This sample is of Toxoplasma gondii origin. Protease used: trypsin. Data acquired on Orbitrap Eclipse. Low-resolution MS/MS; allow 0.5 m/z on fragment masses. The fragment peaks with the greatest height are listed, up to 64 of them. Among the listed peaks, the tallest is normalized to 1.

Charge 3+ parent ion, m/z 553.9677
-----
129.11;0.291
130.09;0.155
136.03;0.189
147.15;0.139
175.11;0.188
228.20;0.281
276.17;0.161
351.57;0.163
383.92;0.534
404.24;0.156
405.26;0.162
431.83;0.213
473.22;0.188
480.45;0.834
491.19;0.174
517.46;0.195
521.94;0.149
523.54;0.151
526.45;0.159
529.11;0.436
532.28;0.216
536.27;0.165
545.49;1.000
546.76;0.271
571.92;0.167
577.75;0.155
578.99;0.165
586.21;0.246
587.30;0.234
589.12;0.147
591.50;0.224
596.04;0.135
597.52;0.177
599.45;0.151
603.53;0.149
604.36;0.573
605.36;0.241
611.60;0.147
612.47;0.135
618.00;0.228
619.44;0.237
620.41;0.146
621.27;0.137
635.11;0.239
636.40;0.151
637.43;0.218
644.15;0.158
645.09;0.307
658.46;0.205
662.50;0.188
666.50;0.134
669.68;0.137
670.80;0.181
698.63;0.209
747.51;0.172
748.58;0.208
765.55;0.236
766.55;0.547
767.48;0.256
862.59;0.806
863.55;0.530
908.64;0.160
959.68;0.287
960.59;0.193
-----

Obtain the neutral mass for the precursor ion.
By the relation M = (m/z − 1.00728) × 3, M is 1658.881 Da.

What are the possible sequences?
M[Oxidation]QQSLPPPPSHAILK (confident, 99%)

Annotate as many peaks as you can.
480.45 y9^2+ | 862.59 y8 | 604.36 b5 | 863.55 y8 isotope | 529.11 y10^2+ | 959.68 y9 | 605.36 b5 isotope | 765.55 y7 | 431.83 y8^2+ | 960.59 y9 isotope | 473.22 b4-H2O | 491.19 b4 | 276.17 b2 | 404.24 b3 | 147.15 y1

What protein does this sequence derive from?
MIF4G domain-containing protein (TGME49_269180, S8GIM9), residues 2057 to 2071.

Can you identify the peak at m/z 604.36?
m/z: 604.36 | Ion: b5 | Description: the first 5 residues (MQQSL), charge 1+